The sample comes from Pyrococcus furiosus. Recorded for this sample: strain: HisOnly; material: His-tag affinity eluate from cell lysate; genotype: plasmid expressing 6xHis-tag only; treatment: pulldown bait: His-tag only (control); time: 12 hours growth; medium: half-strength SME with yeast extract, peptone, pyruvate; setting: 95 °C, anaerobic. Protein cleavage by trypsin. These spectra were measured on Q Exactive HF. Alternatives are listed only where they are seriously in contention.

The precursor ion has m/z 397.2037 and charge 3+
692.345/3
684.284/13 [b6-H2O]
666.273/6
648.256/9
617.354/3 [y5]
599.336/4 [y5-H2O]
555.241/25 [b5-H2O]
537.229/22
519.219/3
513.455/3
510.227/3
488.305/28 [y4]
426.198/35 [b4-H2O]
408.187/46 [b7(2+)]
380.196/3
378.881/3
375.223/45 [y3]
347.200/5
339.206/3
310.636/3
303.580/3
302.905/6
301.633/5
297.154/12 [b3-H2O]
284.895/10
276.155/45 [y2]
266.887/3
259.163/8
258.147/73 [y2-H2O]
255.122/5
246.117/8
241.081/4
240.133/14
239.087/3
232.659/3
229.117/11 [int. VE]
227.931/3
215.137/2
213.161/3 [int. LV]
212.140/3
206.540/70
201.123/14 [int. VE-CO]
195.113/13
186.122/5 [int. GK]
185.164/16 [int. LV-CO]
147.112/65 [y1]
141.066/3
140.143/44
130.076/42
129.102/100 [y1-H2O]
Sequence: EGKEEELVEK - 99%
Elemental formula: C50H84N12O21
Monoisotopic mass: 1188.5874 Da
Error: +1.6 ppm
Share of listed intensity explained: 63%
Taxon: Pyrococcus furiosus
Measured neutral mass: 1188.589 Da
Order not shown by the fragments: E1-E5